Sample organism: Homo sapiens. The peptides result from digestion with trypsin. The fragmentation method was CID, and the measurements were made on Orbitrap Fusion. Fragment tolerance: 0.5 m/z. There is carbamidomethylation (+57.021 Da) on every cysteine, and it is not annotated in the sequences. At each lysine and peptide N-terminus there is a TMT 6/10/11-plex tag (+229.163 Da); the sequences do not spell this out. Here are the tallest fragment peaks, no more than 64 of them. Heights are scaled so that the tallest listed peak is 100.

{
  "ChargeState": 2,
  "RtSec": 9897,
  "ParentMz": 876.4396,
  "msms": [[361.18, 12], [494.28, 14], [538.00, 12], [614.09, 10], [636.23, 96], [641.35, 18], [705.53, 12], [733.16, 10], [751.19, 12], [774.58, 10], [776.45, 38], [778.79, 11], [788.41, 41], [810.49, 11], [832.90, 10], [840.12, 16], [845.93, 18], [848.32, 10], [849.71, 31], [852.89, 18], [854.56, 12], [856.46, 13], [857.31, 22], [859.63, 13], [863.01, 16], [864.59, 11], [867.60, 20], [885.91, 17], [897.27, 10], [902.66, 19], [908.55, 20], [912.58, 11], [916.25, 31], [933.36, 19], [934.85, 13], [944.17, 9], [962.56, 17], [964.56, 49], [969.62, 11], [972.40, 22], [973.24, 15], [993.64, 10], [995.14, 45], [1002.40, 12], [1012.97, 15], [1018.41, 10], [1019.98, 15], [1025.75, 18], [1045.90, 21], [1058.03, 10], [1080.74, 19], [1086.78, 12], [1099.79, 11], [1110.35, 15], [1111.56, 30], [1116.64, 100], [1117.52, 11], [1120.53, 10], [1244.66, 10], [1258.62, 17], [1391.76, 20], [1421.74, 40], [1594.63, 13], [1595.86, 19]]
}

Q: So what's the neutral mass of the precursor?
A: 1750.865 Da, where the mass equals 2 times (m/z − 1.00728).

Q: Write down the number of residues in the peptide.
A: It contains 11 residues.

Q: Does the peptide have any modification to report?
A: No modification to report.

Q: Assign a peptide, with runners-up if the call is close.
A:
#1 TYFFVNDQFWR (99%)

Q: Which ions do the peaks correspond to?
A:
- 361.18: y2 +WR
- 636.23: y4 +QF
- 964.56: y7 +VND
- 1111.56: y8 +F
- 1258.62: y9 +F
- 1421.74: y10 +Y
- 494.28: b2 +TY
- 641.35: b3 +F
- 788.41: b4 +F
- 1116.64: b7 +VND
- 1244.66: b8 +Q
- 1391.76: b9 +F
- 867.60: p-18^2
- 1117.52: b7 isotope

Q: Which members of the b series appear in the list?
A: b2, b3, b4, b7, b8 and b9.

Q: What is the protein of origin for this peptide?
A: Neutrophil collagenase (MMP8, P22894), residues 387 to 397.

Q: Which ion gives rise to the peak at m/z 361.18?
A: The peak at m/z 361.18 belongs to y2, i.e. the last 2 residues (WR), charge 1+.

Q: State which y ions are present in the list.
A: y2, y4, y7, y8, y9 and y10.